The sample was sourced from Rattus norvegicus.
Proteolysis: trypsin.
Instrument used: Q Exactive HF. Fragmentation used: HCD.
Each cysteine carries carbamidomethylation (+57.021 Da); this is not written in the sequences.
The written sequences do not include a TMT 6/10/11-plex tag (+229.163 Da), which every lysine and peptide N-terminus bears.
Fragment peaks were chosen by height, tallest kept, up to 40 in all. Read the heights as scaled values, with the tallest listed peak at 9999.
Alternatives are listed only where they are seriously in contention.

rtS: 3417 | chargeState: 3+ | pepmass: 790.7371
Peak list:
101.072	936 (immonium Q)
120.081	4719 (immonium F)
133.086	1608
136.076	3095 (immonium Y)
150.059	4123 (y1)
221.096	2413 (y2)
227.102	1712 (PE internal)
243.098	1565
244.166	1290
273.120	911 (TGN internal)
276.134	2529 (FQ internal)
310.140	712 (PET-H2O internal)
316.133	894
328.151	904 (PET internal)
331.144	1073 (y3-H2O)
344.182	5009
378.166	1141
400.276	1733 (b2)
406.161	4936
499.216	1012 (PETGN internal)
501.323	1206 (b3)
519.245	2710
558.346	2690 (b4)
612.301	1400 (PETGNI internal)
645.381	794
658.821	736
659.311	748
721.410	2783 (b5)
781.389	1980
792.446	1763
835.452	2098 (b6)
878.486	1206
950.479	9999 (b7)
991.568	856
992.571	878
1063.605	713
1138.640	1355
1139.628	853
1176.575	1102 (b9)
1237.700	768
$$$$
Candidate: AVTGYNDPETGNIISLFQAM, 0.90
Mods: only the fixed ones
Monoisotopic mass: 2369.1776 Da
Share of listed intensity explained: 60%
Backbone bonds with an ion: 9 of 19
Source protein: Desmoplakin (Dsp, F1LMV6)
Species: Rattus norvegicus
Neutral mass: 2369.189 Da
Specificity: one end was not made by the enzyme